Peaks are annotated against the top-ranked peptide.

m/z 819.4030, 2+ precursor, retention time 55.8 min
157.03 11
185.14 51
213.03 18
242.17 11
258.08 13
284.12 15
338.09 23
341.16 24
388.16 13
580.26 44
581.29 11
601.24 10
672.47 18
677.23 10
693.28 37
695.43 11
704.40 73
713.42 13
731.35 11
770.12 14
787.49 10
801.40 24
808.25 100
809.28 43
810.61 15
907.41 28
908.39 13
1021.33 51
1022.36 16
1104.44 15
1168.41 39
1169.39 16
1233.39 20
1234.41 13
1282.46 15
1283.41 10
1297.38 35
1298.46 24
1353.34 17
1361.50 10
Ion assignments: {"338.09": "y2 +YR", "580.26": "y4 +NQ", "693.28": "y5 +I", "808.25": "y6 +D", "907.41": "y7 +V", "1021.33": "y8 +N", "1168.41": "y9 +M[Oxidation]", "1297.38": "y10 +E", "713.42": "y11++ +Q", "770.12": "y12++ +L", "213.03": "b2 +VL", "341.16": "b3 +Q", "731.35": "b6 +EM[Oxidation]N", "157.03": "y1-H2O", "704.40": "y11-H2O++", "1282.46": "b11-H2O", "185.14": "a2", "810.61": "p-H2O++", "581.29": "y4 isotope", "809.28": "y6 isotope", "908.39": "y7 isotope", "1022.36": "y8 isotope", "1169.39": "y9 isotope", "1283.41": "b11-H2O isotope", "1298.46": "y10 isotope"}
Sequences that fit:
1. VLQEM[Oxidation]NVDINQYR - high, 99%
Chemical formula: C69H112N20O24S | Cleavages seen: 10 of 12 | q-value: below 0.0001 | From protein: Chaperone protein ClpB (clpB, D6GPV1) | Measured neutral mass: 1636.791 Da | Order taken from the database: N10-Q11, Y12-R13

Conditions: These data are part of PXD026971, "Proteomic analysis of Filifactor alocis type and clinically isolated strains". Sample: Filifactor alocis. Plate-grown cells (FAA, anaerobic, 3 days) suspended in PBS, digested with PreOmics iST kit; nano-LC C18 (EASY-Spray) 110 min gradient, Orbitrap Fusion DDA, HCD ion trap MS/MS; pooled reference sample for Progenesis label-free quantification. Sample conditions: material: cells; medium: fastidious anaerobe agar; time: 3 days; extract: tryptic digest (PreOmics iST). Digestion enzyme: trypsin. Precursors were fragmented using HCD; instrument: Orbitrap Fusion. Low-resolution MS/MS; allow 0.5 m/z on fragment masses.